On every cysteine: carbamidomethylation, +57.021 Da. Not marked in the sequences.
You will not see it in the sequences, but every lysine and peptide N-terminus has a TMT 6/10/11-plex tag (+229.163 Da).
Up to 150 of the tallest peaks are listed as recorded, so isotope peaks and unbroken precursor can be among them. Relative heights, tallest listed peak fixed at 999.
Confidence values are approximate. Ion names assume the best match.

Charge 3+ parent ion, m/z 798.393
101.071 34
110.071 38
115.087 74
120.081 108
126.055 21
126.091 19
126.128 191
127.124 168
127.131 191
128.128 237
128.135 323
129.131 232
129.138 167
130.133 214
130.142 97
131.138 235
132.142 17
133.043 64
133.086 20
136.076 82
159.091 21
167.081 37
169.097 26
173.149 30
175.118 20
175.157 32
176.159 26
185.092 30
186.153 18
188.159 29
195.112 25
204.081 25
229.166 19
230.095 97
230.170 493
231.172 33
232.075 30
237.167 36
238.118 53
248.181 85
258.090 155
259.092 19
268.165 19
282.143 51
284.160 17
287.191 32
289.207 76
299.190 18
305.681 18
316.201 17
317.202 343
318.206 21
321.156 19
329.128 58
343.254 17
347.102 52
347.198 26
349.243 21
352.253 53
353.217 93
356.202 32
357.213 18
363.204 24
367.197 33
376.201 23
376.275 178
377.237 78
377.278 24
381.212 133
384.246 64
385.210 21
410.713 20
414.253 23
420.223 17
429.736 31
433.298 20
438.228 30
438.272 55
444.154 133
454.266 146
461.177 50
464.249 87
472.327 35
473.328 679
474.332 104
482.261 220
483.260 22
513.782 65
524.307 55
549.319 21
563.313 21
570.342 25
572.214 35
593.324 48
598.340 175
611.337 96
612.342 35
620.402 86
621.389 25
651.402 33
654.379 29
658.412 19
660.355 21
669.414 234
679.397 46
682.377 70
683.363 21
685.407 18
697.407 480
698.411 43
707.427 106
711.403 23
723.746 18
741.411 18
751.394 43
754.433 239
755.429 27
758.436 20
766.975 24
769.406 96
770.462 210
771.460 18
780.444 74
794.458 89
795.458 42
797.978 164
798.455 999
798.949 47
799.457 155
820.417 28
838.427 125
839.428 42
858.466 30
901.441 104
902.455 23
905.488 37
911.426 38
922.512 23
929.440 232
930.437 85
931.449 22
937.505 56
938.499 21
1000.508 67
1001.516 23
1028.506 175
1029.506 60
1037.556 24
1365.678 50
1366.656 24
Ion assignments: 376.275 [y1], 473.328 [y2], 237.167 [y2++], 620.402 [y3], 707.427 [y4], 794.458 [y5], 922.512 [y6], 1037.556 [y7], 1365.678 [y10], 377.237 [b1], 524.307 [b2], 611.337 [b3], 682.377 [b4], 769.406 [b5], 929.440 [b6], 1028.506 [b7], 905.488 [y6-NH3], 593.324 [b3-H2O], 751.394 [b5-H2O], 911.426 [b6-H2O], 349.243 [a1], 654.379 [a4], 741.411 [a5], 901.441 [a6], 1000.508 [a7], 329.128 [internal-PCA], 347.102 [internal-CAD], 444.154 [internal-PCAD], 572.214 [internal-PCADQ], 101.071 [imm Q], 120.081 [imm F], 133.043 [imm C(cam)], 230.170 [tag ion], 126.128 [tag reporter], 127.124 [tag reporter], 127.131 [tag reporter], 128.128 [tag reporter], 128.135 [tag reporter], 129.131 [tag reporter], 129.138 [tag reporter], 130.133 [tag reporter], 130.142 [tag reporter], 131.138 [tag reporter], 132.142 [tag reporter isotope], 231.172 [tag ion isotope], 377.278 [y1 isotope], 474.332 [y2 isotope], 612.342 [b3 isotope], 795.458 [y5 isotope], 930.437 [b6 isotope], 1001.516 [a7 isotope], 1029.506 [b7 isotope]
Best hit: FFSASCVPCADQSSFPK, 99%
Formula: C101[13C]8H163N23[15N]2O31S2; Theoretical neutral mass: 2392.1597 Da; Explained intensity: 47%; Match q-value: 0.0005; From protein: Serotransferrin (TF, Q29443); Taxon: Bos taurus; Specificity: one end was not made by the enzyme

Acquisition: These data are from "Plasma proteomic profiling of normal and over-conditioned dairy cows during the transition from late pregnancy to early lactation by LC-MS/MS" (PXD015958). Sample: Bos taurus. Experimental condition: strain: Holstein; material: blood plasma. Digestion protease: trypsin. Data acquired on Q Exactive Plus.